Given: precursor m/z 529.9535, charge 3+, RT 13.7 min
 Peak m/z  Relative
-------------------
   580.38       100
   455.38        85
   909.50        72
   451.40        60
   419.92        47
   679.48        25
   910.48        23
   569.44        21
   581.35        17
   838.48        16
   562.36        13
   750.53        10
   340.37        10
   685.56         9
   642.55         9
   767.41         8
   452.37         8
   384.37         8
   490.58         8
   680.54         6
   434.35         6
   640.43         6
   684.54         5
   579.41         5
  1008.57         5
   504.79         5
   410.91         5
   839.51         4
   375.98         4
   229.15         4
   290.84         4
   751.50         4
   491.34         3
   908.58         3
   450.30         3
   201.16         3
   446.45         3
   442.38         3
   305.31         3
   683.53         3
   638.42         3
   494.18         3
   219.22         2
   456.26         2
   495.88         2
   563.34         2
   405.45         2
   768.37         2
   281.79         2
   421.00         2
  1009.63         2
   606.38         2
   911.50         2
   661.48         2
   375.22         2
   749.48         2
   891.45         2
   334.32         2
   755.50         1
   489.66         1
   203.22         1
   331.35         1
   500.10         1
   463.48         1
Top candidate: [iTRAQ8plex]-EGM[Oxidation]EAAVEK[iTRAQ8plex]
Confidence: 99%
Modified residues: an iTRAQ 8-plex tag on the N-terminus, oxidation on M3 and an iTRAQ 8-plex tag on K9
Calculated mass: 1586.8435 Da
Error: -3.1 ppm
Share of listed intensity explained: 83%
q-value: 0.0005
From protein: 5'-3' exoribonuclease (Xrn2, A6K799)
Neutral mass: 1586.839 Da
Peaks accounted for:
- 451.40: y1
- 580.38: y2
- 290.84: y2++
- 679.48: y3
- 340.37: y3++
- 750.53: y4
- 375.98: y4++
- 638.42: b3
- 767.41: b4
- 384.37: b4++
- 838.48: b5
- 419.92: b5++
- 909.50: b6
- 455.38: b6++
- 1008.57: b7
- 504.79: b7++
- 569.44: b8++
- 562.36: y2-H2O
- 495.88: b7-H2O++
- 452.37: y1 isotope
- 563.34: y2-H2O isotope
- 581.35: y2 isotope
- 680.54: y3 isotope
- 751.50: y4 isotope
- 768.37: b4 isotope
- 839.51: b5 isotope
- 910.48: b6 isotope
- 1009.63: b7 isotope

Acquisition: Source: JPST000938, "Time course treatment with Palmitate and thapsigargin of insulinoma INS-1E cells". The sample was taken from Rattus rattus. Rat INS-1E insulinoma cells were treated with palmitate or thapsigargin over a time course (0, 4, 16, 24 h) in biological duplicate, each set labelled with iTRAQ 8-plex. The study maps the beta-cell proteome response to lipotoxicity and ER stress. Conditions of this sample: material: INS-1E insulinoma cells; strain: INS-1E. Peptides were generated by digestion with trypsin. Measured on LTQ Orbitrap Velos (CID). Expect fragment mass errors of up to 0.5 m/z.